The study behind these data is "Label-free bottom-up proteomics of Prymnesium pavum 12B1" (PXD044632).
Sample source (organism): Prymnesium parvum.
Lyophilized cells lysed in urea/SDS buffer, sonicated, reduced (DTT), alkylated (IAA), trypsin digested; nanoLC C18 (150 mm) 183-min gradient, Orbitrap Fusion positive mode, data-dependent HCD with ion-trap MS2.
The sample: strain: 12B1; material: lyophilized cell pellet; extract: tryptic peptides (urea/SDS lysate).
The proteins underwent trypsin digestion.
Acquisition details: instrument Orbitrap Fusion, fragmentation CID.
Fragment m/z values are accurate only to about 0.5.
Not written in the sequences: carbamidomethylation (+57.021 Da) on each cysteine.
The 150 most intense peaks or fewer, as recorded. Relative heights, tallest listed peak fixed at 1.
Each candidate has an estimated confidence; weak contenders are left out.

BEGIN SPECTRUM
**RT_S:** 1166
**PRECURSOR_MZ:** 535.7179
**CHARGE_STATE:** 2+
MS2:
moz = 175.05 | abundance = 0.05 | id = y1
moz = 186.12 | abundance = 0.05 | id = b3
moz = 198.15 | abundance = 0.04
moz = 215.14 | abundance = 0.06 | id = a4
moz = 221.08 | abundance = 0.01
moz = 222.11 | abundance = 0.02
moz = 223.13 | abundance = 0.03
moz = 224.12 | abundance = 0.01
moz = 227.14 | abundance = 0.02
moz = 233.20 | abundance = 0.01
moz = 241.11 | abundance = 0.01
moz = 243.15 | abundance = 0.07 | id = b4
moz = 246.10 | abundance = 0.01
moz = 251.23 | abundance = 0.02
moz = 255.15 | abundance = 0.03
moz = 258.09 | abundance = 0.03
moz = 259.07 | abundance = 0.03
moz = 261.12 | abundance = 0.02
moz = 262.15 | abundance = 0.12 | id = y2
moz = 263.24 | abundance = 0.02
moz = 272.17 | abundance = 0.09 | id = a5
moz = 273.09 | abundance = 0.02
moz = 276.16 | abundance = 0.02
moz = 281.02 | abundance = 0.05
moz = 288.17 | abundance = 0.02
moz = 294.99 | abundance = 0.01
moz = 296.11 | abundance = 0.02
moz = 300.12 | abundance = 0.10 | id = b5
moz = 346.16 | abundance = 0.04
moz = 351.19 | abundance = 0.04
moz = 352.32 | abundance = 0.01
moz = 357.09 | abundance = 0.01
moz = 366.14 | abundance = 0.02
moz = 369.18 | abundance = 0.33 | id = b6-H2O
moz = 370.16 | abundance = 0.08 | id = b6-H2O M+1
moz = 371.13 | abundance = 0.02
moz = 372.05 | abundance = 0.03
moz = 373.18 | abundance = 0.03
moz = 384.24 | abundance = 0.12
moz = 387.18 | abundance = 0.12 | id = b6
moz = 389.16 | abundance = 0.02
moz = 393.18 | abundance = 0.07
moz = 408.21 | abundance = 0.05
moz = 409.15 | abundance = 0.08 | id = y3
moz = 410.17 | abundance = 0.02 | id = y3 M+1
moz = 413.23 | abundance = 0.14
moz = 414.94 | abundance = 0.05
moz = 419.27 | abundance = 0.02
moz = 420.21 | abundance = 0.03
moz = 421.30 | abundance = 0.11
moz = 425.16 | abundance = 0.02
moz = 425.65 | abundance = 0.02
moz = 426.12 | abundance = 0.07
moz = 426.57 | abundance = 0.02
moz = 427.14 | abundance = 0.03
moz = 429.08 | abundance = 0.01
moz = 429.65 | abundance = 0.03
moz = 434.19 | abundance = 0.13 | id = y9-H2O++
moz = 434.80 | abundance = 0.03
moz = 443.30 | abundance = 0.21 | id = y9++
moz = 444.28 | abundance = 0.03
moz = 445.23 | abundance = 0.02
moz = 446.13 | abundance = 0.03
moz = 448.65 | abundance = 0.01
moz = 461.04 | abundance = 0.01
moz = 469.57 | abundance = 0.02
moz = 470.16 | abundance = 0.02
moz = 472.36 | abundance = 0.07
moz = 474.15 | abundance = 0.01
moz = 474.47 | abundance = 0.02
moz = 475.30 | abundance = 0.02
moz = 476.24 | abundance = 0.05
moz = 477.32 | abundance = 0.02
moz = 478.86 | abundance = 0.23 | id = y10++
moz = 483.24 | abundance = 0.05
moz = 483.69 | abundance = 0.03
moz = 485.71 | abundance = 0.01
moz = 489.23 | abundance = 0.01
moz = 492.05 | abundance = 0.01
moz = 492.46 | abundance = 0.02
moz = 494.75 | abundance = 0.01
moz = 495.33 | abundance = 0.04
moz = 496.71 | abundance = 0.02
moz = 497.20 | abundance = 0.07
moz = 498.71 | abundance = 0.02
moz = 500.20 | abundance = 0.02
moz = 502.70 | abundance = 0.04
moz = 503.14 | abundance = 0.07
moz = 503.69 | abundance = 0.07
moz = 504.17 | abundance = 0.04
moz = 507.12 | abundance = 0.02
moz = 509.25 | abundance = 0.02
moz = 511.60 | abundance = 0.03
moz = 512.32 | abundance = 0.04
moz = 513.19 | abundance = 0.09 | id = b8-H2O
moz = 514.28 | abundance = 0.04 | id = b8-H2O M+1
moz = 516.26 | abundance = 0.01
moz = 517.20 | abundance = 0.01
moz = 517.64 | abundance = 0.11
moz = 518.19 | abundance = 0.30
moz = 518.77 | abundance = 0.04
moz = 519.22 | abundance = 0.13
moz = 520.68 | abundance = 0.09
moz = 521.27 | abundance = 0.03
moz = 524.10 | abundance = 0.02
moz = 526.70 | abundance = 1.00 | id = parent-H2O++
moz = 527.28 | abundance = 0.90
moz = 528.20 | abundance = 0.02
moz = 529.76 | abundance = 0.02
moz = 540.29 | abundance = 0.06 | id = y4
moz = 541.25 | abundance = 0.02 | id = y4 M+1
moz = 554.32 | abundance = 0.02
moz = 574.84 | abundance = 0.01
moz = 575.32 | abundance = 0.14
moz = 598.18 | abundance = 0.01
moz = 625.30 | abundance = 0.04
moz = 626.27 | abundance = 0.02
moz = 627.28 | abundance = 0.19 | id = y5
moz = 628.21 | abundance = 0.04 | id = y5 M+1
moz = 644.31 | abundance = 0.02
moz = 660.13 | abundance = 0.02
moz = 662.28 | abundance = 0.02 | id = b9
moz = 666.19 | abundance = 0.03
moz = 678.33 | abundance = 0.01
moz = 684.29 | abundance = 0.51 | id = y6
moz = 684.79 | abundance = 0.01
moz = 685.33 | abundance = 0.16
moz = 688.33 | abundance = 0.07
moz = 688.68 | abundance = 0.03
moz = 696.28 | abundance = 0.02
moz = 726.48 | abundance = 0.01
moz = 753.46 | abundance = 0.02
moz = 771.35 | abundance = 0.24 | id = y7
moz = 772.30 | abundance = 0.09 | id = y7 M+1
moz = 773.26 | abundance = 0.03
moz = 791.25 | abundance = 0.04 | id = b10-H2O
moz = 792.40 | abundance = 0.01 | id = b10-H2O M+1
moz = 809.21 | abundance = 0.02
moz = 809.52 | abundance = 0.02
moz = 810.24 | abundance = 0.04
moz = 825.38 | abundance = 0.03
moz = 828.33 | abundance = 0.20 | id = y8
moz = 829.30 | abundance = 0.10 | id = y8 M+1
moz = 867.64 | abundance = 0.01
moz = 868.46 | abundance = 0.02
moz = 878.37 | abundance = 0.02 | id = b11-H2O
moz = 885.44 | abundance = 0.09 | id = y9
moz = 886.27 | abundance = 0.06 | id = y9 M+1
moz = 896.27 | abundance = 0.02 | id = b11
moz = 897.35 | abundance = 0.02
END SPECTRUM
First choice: GGAGGSGSMM[Oxidation]SR
Confidence: 0.75
Alternative assignments: GGAGGSGSM[Oxidation]MSR (prob. 0.20)
These differ only in where the modification sits.
Precursor neutral mass: 1069.421 Da